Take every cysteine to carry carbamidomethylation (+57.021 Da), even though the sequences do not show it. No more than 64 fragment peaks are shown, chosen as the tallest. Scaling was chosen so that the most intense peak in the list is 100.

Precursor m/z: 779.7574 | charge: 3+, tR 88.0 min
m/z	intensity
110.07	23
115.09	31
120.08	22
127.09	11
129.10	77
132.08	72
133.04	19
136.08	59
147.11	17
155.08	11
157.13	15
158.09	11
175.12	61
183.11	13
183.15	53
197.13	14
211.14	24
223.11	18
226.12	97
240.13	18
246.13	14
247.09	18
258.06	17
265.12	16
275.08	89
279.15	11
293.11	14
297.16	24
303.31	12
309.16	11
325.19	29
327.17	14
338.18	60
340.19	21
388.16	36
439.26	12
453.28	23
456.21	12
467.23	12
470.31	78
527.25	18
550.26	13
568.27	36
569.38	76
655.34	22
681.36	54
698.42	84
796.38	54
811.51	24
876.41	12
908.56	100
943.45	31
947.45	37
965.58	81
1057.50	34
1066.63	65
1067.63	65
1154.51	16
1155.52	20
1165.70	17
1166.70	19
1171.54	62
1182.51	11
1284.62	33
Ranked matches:
1) YEKPQTEAPQVTGPIEVPVVR	very high, 99%
Chemical formula: C105H169N27O33
Explained intensity: 45%
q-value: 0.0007
Protein: Cysteine-rich protein 2 (Crip2, Q9DCT8)
Protein positions: 77-97
Taxon: Mus musculus
Termini: one end was not made by the enzyme
Order not shown by the fragments: Y1-E2, K3-E7, P9-Q10, P18-V20
Labelled peaks: {"imm Y": 136.08, "y1-NH3": 158.09, "y1": 175.12, "a2": 265.12, "b2": 293.11, "internal APQ": 297.16, "internal PQT-H2O": 309.16, "internal PQV": 325.19, "internal PQT": 327.17, "internal PIE": 340.19, "internal PIEV": 439.26, "y4-NH3": 453.28, "internal PQTE": 456.21, "y4": 470.31, "internal PQTEA": 527.25, "y5": 569.38, "y6": 698.42, "y7": 811.51, "b7": 876.41, "y8": 908.56, "b8": 947.45, "y9": 965.58, "y10": 1066.63, "y10 13C": 1067.63, "y11": 1165.70, "y11 13C": 1166.70}

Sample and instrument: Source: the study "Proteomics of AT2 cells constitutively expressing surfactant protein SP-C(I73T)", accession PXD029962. The sample analysed here came from Mus musculus. Conditions of this sample: strain: C57BL/6J; material: isolated lung alveolar type 2 cells; genotype: Sftpc I73T knock-in with Emc3 deletion in AT2 cells (I73T/CreERT;Emc3 flox/flox). The digest was prepared with trypsin. Fragment spectra were generated by HCD and measured on Q Exactive HF.